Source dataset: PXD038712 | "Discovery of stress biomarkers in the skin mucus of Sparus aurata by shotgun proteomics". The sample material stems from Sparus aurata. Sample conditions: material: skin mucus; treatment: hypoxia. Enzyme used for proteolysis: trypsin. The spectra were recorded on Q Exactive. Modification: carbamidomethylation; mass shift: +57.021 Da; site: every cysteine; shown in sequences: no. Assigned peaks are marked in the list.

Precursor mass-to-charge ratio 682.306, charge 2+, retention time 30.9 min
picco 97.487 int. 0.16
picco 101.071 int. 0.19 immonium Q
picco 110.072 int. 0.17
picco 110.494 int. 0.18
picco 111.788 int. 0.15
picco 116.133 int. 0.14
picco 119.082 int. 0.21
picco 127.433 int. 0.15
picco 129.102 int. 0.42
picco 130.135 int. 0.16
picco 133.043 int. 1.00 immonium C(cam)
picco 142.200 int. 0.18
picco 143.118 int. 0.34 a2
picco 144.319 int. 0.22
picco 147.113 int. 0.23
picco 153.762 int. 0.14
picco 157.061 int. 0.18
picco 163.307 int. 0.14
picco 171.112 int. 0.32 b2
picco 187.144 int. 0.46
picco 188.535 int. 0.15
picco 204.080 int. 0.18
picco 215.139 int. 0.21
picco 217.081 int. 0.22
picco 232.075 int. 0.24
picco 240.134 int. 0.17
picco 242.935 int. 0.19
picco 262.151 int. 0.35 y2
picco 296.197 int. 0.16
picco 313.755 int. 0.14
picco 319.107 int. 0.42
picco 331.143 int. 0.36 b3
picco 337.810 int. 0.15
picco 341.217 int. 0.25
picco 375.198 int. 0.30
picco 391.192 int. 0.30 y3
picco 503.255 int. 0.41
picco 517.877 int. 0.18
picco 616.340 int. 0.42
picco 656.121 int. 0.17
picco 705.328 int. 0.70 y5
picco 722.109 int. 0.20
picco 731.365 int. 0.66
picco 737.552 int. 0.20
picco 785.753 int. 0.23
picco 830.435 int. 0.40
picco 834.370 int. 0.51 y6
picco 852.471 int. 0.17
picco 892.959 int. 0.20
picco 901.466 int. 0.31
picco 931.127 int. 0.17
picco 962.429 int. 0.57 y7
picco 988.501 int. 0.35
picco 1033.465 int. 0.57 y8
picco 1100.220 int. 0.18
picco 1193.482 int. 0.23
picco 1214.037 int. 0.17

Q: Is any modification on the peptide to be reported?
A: Modifications to report: none.

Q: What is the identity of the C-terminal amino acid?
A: That is arginine (R).

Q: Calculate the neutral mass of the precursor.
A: Multiplying (m/z − 1.00728) by 2 gives a neutral mass of 1362.597 Da.

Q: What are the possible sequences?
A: VACAQEWQESR 0.99

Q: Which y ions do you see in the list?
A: y2, y3, y5, y6, y7 and y8.